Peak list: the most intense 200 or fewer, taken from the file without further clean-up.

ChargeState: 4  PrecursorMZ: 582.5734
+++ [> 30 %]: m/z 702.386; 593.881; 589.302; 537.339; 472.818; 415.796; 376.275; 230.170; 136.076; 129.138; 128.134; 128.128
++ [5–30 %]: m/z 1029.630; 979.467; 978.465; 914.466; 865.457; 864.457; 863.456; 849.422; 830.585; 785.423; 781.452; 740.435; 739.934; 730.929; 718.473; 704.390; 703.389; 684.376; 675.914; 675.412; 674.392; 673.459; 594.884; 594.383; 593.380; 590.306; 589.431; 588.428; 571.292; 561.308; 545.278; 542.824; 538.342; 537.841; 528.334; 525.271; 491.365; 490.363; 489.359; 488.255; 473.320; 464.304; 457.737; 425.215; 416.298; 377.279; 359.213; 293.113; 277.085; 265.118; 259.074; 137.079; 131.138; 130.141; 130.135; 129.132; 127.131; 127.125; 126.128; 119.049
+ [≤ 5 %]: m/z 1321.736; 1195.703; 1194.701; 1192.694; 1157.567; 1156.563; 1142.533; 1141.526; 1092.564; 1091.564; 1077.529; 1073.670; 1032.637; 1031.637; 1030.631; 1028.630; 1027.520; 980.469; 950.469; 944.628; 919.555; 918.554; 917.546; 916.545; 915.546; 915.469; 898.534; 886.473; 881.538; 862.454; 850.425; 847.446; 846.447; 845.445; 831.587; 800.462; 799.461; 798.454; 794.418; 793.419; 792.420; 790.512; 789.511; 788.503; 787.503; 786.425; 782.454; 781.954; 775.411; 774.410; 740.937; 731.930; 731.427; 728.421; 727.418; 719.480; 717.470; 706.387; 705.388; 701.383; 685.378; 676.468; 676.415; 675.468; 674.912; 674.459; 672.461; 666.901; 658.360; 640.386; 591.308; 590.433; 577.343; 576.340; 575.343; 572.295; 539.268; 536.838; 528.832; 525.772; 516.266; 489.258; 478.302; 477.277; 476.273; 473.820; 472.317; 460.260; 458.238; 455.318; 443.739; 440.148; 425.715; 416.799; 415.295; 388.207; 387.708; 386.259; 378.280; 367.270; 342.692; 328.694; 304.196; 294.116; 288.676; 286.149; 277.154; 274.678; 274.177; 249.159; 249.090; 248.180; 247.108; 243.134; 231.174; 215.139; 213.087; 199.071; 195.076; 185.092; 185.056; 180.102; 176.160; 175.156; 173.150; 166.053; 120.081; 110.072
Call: [TMT6plex]-EETLM[Oxidation]EYLENPK[TMT6plex]K[TMT6plex]
Est. probability: 0.99
Chemical formula: C95[13C]12H174N19[15N]3O32S | Matched intensity: 76% | Stretches of unproven order: none
Peak assignments: 126.128 is reporter, 127.125 is reporter, 127.131 is reporter, 128.128 is reporter, 128.134 is reporter, 129.132 is reporter, 129.138 is reporter, 130.135 is reporter, 130.141 is reporter, 131.138 is reporter, 136.076 is immonium Y, 137.079 is immonium Y isotope, 215.139 is internal TL, 230.170 is cleaved tag, 231.174 is cleaved tag isotope, 243.134 is internal LE, 249.090 is internal M[Oxidation]E-CO, 249.159 is internal YL-CO, 259.074 is internal M[Oxidation]E-H2O, 265.118 is internal EY-CO, 277.085 is internal M[Oxidation]E, 277.154 is internal YL, 293.113 is internal EY, 294.116 is internal EY isotope, 359.213 is b1, 367.270 is y2++, 376.275 is y1, 377.279 is y1 isotope, 378.280 is y1 2nd isotope, 415.796 is y3++, 416.298 is y3++ isotope, 416.799 is y3++ 2nd isotope, 440.148 is internal M[Oxidation]EY, 455.318 is internal PK[TMT6plex], 460.260 is a2, 464.304 is y4-NH3++, 472.818 is y4++, 473.320 is y4++ isotope, 473.820 is y4++ 2nd isotope, 488.255 is b2, 489.258 is b2 isotope, 528.334 is y5-H2O++, 528.832 is y5-H2O++ isotope, 537.339 is y5++, 537.841 is y5++ isotope, 538.342 is y5++ 2nd isotope, 561.308 is a3, 571.292 is b3-H2O, 572.295 is b3-H2O isotope, 589.302 is b3, 590.306 is b3 isotope, 591.308 is b3 2nd isotope, 593.881 is y6++, 594.383 is y6++ isotope, 594.884 is y6++ 2nd isotope, 666.901 is y7-NH3++, 674.392 is a4, 675.412 is y7++, 675.914 is y7++ isotope, 676.415 is y7++ 2nd isotope, 684.376 is b4-H2O, 685.378 is b4-H2O isotope, 702.386 is b4, 703.389 is b4 isotope, 704.390 is b4 2nd isotope, 705.388 is b4 3rd isotope, 730.929 is y8-H2O++, 731.427 is y8-H2O++ isotope, 731.930 is y8-H2O++ 2nd isotope, 739.934 is y8++, 740.435 is y8++ isotope, 740.937 is y8++ 2nd isotope, 785.423 is b5-CH4SO, 786.425 is b5-CH4SO isotope, 830.585 is y3, 831.587 is y3 isotope, 849.422 is b5, 850.425 is b5 isotope, 914.466 is b6-CH4SO, 915.469 is b6-CH4SO isotope, 944.628 is y4, 950.469 is a6, 978.465 is b6, 979.467 is b6 isotope, 980.469 is b6 2nd isotope, 1073.670 is y5, 1077.529 is b7-CH4SO, 1141.526 is b7, 1142.533 is b7 isotope
Likely co-fragmented peptide: [TMT6plex]-M[Oxidation]VVESAYEVIK[TMT6plex] [z=3] - 476.273 is b2, 489.359 is y2, 575.343 is b3, 588.428 is y3, 717.470 is y4, 862.454 is b6

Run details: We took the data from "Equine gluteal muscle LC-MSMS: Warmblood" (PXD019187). This one is from Equus caballus. Sample conditions: strain: Warmblood; material: gluteus medius muscle; mixed groups: myofibrillar myopathy and control horses in one TMT10 set; extract: RIPA buffer protein extract, tryptic peptides. Protease used: trypsin. These spectra were measured on Q Exactive HF.